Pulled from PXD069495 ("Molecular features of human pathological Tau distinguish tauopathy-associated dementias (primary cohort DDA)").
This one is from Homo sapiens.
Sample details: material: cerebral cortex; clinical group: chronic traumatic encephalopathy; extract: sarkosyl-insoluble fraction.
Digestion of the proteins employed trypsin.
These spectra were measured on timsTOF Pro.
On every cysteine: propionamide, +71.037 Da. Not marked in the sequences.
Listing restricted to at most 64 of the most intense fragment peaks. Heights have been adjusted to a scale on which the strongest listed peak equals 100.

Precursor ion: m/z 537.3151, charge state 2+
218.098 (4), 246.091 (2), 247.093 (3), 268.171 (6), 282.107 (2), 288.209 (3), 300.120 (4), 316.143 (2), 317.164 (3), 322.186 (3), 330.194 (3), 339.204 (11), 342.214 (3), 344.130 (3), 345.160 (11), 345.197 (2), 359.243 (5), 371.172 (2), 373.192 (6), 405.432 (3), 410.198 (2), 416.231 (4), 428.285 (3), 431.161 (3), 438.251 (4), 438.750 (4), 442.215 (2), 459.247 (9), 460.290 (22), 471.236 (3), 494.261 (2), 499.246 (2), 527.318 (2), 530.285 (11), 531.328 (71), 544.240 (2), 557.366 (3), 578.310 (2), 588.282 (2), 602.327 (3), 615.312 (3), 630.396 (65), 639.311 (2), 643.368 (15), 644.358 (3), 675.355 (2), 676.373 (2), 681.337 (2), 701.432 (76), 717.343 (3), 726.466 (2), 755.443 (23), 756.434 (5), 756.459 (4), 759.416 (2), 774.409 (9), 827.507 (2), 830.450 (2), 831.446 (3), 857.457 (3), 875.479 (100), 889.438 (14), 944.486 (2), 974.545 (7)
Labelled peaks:
mz,ion
218.098,int. CA-CO
246.091,int. CA
342.214,y3-NH3
345.160,int. VCA
345.197,a3
359.243,y3
373.192,b3
438.251,y8 2+
438.750,y8 2+ isotope
460.290,y4
531.328,y5
630.396,y6
701.432,y7
875.479,y8
974.545,y9
Assignment: VVCAVATALR
Reliability: confident, 99%
Modified residues: only the fixed ones | Precursor mass error: +8.7 ppm | Matched intensity: 65% | Source protein: Catenin delta-2 (CTNND2, Q9UQB3) | Neutral mass: 1072.616 Da | Order not fixed by the main ion series: A8-R10
Apparently also in the isolation window: SPDMLAHFR, charge 2, m/z 537.27; its peaks: b3 300.120, y2 322.186, b4 431.161, y3 459.247, y4 530.285, y5 643.368, y6 774.409, y7 889.438